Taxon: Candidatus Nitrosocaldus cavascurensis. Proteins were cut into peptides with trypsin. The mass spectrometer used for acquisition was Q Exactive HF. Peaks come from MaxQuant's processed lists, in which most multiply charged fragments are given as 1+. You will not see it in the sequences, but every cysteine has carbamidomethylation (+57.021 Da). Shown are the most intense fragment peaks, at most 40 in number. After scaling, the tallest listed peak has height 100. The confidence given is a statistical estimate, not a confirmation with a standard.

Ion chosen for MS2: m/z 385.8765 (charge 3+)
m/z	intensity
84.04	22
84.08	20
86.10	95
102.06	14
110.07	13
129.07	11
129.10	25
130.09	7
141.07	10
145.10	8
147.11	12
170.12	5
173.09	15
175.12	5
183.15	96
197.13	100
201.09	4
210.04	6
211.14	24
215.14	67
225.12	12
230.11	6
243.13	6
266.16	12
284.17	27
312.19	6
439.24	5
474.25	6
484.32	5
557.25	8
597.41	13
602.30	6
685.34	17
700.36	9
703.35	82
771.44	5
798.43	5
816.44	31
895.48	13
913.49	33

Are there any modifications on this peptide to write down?
The answer is yes: oxidation to kynurenine on W7.

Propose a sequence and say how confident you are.
ELPITQW[+3.9949]HK, high, 90%

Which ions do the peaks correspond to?
ion	m/z
imm E-18	84.04
imm K-17	84.08
imm L/I	86.10
a1	102.06
imm H	110.07
y1-18	129.10
y1-17	130.09
y1	147.11
internal-LP-28	183.15
internal-LP	211.14
a2	215.14
b2-18	225.12
internal-TQ	230.11
b2	243.13
y2-18	266.16
y2	284.17
a3	312.19
y3	474.25
internal-TQW[+3.9949]H	557.25
y4	602.30
y5-18	685.34
y5	703.35
y6-18	798.43
y6	816.44
y7-18	895.48
y7	913.49

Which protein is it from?
Uncharacterized protein (NCAV_1162, A0A2K5ARU7), residues 217 to 225.

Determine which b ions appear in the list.
b2.

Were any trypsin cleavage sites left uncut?
Zero.

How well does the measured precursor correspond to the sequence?
Theory gives m/z 385.8767; the error is then -0.6 ppm.